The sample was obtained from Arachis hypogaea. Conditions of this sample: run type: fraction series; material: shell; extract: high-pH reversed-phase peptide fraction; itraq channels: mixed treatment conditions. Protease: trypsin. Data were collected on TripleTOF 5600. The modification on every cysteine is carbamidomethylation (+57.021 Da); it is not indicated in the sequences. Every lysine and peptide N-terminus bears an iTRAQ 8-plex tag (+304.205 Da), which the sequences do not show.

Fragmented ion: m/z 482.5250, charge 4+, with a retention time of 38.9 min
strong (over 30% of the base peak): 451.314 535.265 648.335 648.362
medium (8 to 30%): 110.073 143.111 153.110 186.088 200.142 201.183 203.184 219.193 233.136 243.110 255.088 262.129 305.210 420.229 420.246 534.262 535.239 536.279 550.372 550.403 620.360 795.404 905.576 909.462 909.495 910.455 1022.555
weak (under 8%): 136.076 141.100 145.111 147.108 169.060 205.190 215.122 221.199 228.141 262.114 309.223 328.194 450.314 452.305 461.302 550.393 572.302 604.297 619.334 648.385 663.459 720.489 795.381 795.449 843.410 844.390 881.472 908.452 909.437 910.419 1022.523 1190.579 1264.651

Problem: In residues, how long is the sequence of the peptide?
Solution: It contains 12 residues.

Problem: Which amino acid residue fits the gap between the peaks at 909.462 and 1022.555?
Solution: For a gap of 113.093, the match is leucine or isoleucine (L/I), with residue mass 113.084.

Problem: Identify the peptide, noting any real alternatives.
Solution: DDLFNINAGIVK
Conf.: 99%

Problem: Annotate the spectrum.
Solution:
m/z 535.265: b2
m/z 451.314: y1
m/z 648.362: b3
m/z 909.462: b5
m/z 795.404: b4
m/z 1022.555: b6
m/z 420.246: b1
m/z 186.088: internal-NA
m/z 620.360: a3
m/z 243.110: internal-NAG
m/z 905.576: y6
m/z 305.210: whole tag
m/z 550.393: y2
m/z 720.489: y4
m/z 1264.651: b9
m/z 1190.579: b8-NH3
m/z 881.472: a5
m/z 663.459: y3

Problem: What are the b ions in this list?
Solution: b1, b2, b3, b4, b5, b6 and b9.

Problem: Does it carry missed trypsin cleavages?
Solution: No missed cleavages.